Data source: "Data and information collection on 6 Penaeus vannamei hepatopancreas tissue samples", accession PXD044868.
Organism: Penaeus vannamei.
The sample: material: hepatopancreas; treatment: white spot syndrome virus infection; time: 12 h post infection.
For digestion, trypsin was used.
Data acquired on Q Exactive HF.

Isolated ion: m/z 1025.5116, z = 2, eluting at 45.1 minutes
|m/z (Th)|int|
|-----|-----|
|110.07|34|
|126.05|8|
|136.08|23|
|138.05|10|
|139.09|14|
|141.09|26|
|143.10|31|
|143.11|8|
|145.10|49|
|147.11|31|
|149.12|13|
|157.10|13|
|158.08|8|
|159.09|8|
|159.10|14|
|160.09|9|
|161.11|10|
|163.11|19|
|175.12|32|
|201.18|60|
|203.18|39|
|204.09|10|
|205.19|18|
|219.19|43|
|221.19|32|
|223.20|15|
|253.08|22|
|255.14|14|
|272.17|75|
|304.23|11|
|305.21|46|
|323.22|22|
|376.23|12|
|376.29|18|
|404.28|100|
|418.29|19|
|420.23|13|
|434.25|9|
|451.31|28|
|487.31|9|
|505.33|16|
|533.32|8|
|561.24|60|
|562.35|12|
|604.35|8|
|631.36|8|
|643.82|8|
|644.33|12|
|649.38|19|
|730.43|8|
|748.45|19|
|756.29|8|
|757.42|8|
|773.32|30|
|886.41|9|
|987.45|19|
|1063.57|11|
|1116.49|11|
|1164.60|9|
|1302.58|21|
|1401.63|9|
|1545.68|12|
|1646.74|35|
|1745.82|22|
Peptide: (itraq8)-VTGSVWETLPDC(cam)EPR - 99%
Modifications: an iTRAQ 8-plex tag on the N-terminus and carbamidomethylation on C12 | Monoisotopic mass: 2049.0144 Da | Precursor error: -2.8 ppm | Explained intensity: 41% | Backbone bonds with an ion: 12 of 14 | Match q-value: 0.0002 | Species: Penaeus vannamei | Stretches of unproven order: P10-D11, C12-E13
Annotation: imm(W) (159.09); y1 (175.12); y2-17 (255.14); y2 (272.17); a1 (376.29); b1 (404.28); b2-18 (487.31); b2 (505.33); y4 (561.24); b3 (562.35); b4-18 (631.36); b4 (649.38); b5-18 (730.43); b5 (748.45); y6-17 (756.29); y6 (773.32); y7 (886.41); y8 (987.45); b7 (1063.57); y9 (1116.49); y10 (1302.58); y11 (1401.63); y13 (1545.68); y14 (1646.74)